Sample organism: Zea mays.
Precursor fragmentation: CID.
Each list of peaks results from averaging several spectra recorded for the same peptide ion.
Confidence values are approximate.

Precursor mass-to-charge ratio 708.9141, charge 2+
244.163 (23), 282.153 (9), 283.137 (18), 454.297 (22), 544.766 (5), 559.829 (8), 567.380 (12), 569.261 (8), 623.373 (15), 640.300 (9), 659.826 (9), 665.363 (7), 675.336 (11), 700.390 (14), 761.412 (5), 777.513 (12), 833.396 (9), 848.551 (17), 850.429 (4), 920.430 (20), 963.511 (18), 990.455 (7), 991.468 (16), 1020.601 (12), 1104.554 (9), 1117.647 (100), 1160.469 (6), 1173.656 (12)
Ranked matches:
1) NGKPGDAPLLPLPK, 99%
Calculated monoisotopic mass: 1415.8136 Da
Bond coverage: 8 of 13
Peak annotations: 244.163 (y_2), 454.297 (y_4), 567.380 (y_5), 777.513 (y_7), 848.551 (y_8), 1020.601 (y_10), 1117.647 (y_11), 623.373 (y_12++), 569.261 (b_6), 640.300 (b_7), 850.429 (b_9), 963.511 (b_10), 1173.656 (b_12), 282.153 (b_3-H2O), 283.137 (b_3-NH3), 700.390 (precursor-NH3++)